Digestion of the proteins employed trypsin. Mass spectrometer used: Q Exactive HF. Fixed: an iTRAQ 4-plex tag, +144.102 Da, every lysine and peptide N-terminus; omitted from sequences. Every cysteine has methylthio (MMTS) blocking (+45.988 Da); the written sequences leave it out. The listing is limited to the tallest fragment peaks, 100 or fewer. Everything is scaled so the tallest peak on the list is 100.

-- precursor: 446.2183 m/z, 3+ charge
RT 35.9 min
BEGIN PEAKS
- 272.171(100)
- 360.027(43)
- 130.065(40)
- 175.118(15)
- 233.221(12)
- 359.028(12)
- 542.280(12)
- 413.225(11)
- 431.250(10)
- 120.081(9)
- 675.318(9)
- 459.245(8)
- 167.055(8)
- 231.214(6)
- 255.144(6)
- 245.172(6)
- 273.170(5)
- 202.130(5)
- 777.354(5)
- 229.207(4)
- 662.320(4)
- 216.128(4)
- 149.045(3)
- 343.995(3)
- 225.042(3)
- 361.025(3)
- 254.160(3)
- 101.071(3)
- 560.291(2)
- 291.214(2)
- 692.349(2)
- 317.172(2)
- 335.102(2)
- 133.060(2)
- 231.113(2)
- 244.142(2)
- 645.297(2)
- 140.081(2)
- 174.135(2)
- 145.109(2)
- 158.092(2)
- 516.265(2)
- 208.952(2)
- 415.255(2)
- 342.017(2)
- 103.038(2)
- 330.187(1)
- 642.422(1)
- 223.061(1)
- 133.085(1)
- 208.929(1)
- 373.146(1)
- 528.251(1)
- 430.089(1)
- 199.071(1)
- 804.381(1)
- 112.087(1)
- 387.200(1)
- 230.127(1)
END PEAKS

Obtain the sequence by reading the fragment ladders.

The 3+ precursor at m/z 446.2183 corresponds to a neutral mass of 1335.633 Da.

The y series goes from the C-terminus, and its starting value is water plus a proton (19.018):
y1 175.118: +156.100 = R
y2 272.171: +97.053 = P
y3 387.200: +115.029 = D
y5 662.320: +275.120 = a mass that would fit F + Q
y6 777.354: +115.034 = D
Between the last y ion and the whole peptide (MH+): 559.29 = a gap that this step does not resolve

b series | from N-terminus | start H+ (1.007):
b1 202.130: +201.123 = G with the terminal +144.10
b2 273.170: +71.040 = A
b3 459.245: +186.075 = W
b4 560.291: +101.046 = T
b5 675.318: +115.027 = D

What the steps support is GAWTD[gap 275.120]DPR; they leave the rest open.

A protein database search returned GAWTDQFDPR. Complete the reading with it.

Gap 275.120 -> QF (275.127)
Peptide mass: 1335.633 Da (calculated).

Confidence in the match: confident
Peak annotations:
- 101.071: Imm-Q
- 112.087: Imm-R-NH3
- 120.081: Imm-F
- 145.109: tag ion
- 158.092: y1-NH3
- 174.135: a1
- 175.118: y1
- 202.130: b1
- 245.172: a2
- 254.160: y2-H2O
- 255.144: y2-NH3
- 272.171: y2
- 273.170: b2
- 387.200: y3
- 431.250: a3
- 459.245: b3
- 542.280: b4-H2O
- 560.291: b4
- 645.297: y5-NH3
- 662.320: y5
- 675.318: b5
- 777.354: y6